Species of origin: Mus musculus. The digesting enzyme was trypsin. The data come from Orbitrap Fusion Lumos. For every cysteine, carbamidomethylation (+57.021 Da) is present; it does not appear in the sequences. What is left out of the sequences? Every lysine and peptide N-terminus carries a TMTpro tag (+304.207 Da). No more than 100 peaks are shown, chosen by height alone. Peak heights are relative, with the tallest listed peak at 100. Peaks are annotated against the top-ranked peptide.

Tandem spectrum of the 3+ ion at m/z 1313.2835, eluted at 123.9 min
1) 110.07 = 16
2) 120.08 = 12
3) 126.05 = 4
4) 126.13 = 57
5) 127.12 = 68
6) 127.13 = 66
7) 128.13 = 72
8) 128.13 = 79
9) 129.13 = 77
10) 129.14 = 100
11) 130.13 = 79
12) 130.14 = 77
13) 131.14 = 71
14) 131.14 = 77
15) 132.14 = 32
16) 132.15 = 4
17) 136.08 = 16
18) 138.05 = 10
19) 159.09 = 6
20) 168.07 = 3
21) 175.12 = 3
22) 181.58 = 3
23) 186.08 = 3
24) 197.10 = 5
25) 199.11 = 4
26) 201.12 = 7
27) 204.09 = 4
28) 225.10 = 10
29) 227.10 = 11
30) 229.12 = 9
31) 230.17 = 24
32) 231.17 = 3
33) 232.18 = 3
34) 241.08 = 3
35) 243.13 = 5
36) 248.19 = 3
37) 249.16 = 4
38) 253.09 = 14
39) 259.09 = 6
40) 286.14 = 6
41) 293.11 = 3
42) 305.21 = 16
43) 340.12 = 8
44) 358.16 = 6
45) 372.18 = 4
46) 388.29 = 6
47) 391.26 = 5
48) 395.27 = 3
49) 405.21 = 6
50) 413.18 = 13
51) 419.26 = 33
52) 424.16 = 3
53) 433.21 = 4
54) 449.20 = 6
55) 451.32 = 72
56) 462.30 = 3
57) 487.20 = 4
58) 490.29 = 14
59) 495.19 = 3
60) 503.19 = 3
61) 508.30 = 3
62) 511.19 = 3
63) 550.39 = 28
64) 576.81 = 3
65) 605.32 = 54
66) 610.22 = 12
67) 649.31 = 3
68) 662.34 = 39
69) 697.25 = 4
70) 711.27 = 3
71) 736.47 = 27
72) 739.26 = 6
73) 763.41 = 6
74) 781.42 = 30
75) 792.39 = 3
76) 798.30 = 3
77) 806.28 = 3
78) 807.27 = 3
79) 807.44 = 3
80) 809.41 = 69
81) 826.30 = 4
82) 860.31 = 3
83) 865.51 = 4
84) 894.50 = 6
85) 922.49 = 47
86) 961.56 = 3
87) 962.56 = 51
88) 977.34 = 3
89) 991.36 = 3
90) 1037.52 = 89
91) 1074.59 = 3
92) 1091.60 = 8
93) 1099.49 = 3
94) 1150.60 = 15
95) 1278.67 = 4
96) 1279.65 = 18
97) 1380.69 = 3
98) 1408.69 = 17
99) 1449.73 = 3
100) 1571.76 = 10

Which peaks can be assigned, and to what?
129.14 -> tag reporter, 1037.52 -> b7, 128.13 -> tag reporter, 130.13 -> tag reporter, 129.13 -> tag reporter, 130.14 -> tag reporter, 131.14 -> tag reporter, 451.32 -> y1, 128.13 -> tag reporter, 131.14 -> tag reporter, 809.41 -> b5, 127.12 -> tag reporter, 127.13 -> tag reporter, 126.13 -> tag reporter, 605.32 -> b3, 962.56 -> y5, 922.49 -> b6, 662.34 -> b4, 419.26 -> b1, 132.14 -> tag reporter, 781.42 -> a5, 550.39 -> y2, 736.47 -> y3, 1279.65 -> b9, 1408.69 -> b10, 305.21 -> tag ion, 136.08 -> imm. Y, 110.07 -> imm. H, 1150.60 -> b8, 253.09 -> internal-HD, 490.29 -> b2, 413.18 -> internal-PEW, 120.08 -> imm. F, 227.10 -> internal-EP, 1571.76 -> b11, 225.10 -> internal-SH, 229.12 -> internal-ID, 1091.60 -> y6, 340.12 -> internal-SHD, 201.12 -> internal-ID-CO, 259.09 -> internal-EE, 358.16 -> internal-DLE, 159.09 -> imm. W, 286.14 -> internal-IGD, 449.20 -> internal-YIGD, 894.50 -> a6, 391.26 -> a1, 243.13 -> internal-LE, 197.10 -> internal-SH-CO, 132.15 -> tag reporter, 199.11 -> internal-EP-CO, 865.51 -> y4, 372.18 -> internal-LEE, 487.20 -> internal-DLEE, 433.21 -> internal-DGFI, 503.19 -> internal-YSHD, 293.11 -> internal-EY, 241.08 -> internal-EE-H2O, 424.16 -> internal-HDGN, 792.39 -> b5-NH3, 462.30 -> a2, 1380.69 -> a10

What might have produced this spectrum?
NADGFIDLEEYIGDMYSHDGNADEPEWVK, 99%

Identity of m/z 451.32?
Assignment for m/z 451.32: y1, i.e. the last residue (K), charge 1+.